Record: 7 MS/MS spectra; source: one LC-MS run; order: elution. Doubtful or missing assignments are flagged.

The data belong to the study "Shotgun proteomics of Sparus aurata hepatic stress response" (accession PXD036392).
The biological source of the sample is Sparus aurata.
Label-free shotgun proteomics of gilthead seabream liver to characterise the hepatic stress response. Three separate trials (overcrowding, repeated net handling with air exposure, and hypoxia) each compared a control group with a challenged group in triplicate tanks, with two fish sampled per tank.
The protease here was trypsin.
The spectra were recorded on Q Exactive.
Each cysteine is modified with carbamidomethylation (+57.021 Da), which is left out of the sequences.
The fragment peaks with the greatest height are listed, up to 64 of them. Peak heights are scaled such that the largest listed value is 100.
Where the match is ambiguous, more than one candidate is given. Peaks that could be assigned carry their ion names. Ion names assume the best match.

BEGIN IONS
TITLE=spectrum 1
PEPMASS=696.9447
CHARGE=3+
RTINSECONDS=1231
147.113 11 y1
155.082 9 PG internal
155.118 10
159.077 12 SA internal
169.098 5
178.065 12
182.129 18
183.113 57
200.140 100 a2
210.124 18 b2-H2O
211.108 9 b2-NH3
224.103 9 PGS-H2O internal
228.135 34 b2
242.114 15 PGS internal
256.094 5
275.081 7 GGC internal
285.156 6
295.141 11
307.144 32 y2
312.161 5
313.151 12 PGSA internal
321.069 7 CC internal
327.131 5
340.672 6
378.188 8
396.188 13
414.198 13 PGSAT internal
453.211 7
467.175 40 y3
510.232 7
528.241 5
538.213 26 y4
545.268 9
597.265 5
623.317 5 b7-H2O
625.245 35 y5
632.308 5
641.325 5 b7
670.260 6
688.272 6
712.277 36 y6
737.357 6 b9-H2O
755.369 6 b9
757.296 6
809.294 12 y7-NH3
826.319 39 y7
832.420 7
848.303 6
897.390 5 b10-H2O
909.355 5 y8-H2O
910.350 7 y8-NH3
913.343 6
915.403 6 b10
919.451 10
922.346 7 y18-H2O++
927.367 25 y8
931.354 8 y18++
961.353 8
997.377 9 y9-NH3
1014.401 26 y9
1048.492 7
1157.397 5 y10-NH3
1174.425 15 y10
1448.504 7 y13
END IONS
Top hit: QVPGSATGGCCSTNSSACCK (very strong, 99%)
Molecular formula: C77H129N27O33S4; Protein match: Arsenite methyltransferase (AS3MT, A0A671TYC6); Taxon: Sparus aurata; Order not fixed by the main ion series: Q1-V2, P3-T7

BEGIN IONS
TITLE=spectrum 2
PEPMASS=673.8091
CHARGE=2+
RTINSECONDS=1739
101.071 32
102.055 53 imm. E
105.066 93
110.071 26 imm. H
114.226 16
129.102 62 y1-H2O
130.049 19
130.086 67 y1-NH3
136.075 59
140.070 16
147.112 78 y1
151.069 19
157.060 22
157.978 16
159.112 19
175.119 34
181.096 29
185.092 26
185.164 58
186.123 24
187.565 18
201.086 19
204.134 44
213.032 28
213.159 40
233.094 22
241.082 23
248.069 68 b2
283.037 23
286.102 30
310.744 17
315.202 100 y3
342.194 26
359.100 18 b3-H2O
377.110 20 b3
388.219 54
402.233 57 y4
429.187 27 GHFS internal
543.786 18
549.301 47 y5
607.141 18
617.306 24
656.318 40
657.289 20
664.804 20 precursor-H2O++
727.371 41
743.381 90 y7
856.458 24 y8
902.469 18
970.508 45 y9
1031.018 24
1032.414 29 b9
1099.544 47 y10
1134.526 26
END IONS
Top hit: SCENLGHFSPAK (very strong, 99%)
Molecular formula: C57H87N17O19S; Protein match: Aminoacyl tRNA synthetase complex interacting multifunctional protein 2 (AIMP2, A0A671XE01); Taxon: Sparus aurata; Order not fixed by the main ion series: S1-C2, G6-H7, P10-A11

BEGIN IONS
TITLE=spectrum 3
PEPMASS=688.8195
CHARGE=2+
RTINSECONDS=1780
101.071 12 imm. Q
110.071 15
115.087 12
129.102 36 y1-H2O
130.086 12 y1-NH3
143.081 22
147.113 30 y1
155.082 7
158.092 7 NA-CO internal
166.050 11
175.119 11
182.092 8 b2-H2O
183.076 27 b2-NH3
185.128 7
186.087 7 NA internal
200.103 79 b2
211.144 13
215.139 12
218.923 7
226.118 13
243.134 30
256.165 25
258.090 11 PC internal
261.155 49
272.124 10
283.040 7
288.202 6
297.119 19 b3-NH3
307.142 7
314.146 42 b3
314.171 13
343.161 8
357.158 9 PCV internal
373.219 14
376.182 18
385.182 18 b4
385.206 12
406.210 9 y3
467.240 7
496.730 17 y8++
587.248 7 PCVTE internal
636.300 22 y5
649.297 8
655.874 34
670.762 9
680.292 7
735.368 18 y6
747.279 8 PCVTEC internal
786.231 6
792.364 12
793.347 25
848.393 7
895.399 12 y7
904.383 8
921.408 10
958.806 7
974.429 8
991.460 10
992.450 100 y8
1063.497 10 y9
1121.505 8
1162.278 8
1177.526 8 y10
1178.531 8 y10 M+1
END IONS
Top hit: AQNAPCVTECVK (very strong, 99%)
Molecular formula: C55H93N17O20S2; Protein match: von Willebrand factor A domain containing 5A (LOC115566844, A0A671W9F6); Taxon: Sparus aurata; Order not fixed by the main ion series: A1-Q2, T8-E9, C10-V11

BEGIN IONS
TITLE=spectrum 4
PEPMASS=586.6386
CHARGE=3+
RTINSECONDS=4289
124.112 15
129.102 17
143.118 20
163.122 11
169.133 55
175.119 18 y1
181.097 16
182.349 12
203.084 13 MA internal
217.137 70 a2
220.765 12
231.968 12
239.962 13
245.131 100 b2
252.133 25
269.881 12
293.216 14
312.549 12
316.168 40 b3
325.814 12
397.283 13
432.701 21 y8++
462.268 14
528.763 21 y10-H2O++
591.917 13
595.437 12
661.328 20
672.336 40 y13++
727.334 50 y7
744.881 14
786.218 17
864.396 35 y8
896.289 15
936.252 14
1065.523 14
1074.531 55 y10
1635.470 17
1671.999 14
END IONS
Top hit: IMAVPTAPLHSSGFSSR (strong, 90%)
Molecular formula: C77H124N22O23S; Protein match: Plakophilin 3b (LOC115579851, A0A671UC39); Taxon: Sparus aurata; Order not fixed by the main ion series: I1-M2, P5-A7, P8-L9, S11-S16

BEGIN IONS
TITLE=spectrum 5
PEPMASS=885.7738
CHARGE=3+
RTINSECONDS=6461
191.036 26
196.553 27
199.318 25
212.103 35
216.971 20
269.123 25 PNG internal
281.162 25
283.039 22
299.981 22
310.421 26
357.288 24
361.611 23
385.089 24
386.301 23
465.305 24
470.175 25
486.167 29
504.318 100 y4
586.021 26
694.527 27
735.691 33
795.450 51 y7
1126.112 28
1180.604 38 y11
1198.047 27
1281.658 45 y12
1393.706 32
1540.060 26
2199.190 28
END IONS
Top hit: ATPNGYTLDEAIQTGVDNPGHPFIK (weak, 60%); or anything else (weak, 40%)

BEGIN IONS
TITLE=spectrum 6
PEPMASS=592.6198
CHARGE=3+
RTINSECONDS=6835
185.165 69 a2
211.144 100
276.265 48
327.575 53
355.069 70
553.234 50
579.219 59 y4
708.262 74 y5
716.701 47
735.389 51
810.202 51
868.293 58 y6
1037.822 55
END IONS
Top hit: VIPLFLPQCEECDR (weak, 60%); or anything else (weak, 40%)

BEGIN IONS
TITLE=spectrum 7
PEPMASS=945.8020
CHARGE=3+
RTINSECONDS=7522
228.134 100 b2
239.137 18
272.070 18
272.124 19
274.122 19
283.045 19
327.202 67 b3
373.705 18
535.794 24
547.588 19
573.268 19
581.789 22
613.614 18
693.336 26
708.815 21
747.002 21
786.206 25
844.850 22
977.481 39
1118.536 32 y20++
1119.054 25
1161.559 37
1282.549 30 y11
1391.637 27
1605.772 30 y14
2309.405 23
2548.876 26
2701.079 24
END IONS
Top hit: INVLCPAFVDTPLLHSVEHEDNMGK (weak, 60%); or anything else (weak, 40%)